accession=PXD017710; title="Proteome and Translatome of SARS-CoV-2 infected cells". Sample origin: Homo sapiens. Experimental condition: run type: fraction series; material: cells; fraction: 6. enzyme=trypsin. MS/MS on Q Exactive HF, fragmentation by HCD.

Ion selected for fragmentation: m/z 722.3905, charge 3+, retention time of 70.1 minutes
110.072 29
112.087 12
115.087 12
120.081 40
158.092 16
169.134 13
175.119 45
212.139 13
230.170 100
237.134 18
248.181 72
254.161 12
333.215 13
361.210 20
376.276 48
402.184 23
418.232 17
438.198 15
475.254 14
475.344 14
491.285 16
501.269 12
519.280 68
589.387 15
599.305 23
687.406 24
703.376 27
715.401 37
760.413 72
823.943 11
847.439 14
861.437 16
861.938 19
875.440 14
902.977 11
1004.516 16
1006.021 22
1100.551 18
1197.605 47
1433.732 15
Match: (tmt)-MGTPVPRPPQDMGQIGVR
Certainty: 99%
Modified residues: a TMT 6/10/11-plex tag on the N-terminus
Precursor mass error: +2.2 ppm
Protein match: Splicing factor 3B subunit 2 (SF3B2, Q13435)
Position in protein: 199-216
Organism: Homo sapiens
Precursor neutral mass: 2164.150 Da
Stretches of unproven order: P4-V5, P6-R7, P9-Q10, M12-Q14, I15-V17
Annotation:
| m/z | ion |
|---|---|
| 230.170 | whole tag |
| 760.413 | y7 |
| 519.280 | b3 |
| 1197.605 | y11 |
| 175.119 | y1 |
| 715.401 | b5 |
| 703.376 | b11 2+ |
| 687.406 | a5 |
| 599.305 | y11 2+ |
| 361.210 | b1 |
| 861.938 | b14 2+ 13C |
| 1100.551 | y10 |
| 418.232 | b2 |
| 491.285 | a3 |
| 861.437 | b14 2+ |
| 158.092 | y1-NH3 |
| 438.198 | int PPQD |
| 1433.732 | y13-NH3 |
| 875.440 | y8 |
| 333.215 | a1 |
| 254.161 | int PR |
| 112.087 | imm R-NH3 |
| 501.269 | b3-H2O |
| 823.943 | y15 2+ |
| 902.977 | y17 2+ |